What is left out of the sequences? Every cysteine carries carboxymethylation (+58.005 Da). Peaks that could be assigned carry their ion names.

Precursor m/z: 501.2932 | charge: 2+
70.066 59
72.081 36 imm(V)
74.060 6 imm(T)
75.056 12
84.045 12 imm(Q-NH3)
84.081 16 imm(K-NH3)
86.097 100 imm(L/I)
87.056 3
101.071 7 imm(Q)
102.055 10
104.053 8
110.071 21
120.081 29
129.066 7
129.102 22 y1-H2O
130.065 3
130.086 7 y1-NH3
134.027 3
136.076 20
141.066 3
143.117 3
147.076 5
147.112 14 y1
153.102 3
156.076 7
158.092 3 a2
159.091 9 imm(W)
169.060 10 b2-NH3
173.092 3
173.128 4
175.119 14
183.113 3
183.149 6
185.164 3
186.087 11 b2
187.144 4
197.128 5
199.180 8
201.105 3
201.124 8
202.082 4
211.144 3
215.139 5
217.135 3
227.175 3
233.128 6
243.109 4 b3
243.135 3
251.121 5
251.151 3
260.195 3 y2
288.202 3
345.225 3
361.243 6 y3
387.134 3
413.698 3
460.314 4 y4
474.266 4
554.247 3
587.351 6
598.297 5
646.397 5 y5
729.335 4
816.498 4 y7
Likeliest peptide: GQGLWVTLK
Confidence: very strong
Precursor mass error: +1.3 ppm; Intensity explained: 46%; Neutral mass: 1000.572 Da; Residues whose order the peaks leave open: G1-Q2

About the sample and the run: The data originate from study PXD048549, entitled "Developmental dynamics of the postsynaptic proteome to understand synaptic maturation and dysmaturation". The study covers Callithrix jacchus and Mus musculus. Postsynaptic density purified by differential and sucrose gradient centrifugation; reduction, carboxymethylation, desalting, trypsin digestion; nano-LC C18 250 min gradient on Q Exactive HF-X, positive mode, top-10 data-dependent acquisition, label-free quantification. The sample: health: normal; time: adult; extract: postsynaptic density fraction. Protease used: trypsin. Which instrument and fragmentation? Q Exactive HF-X and HCD.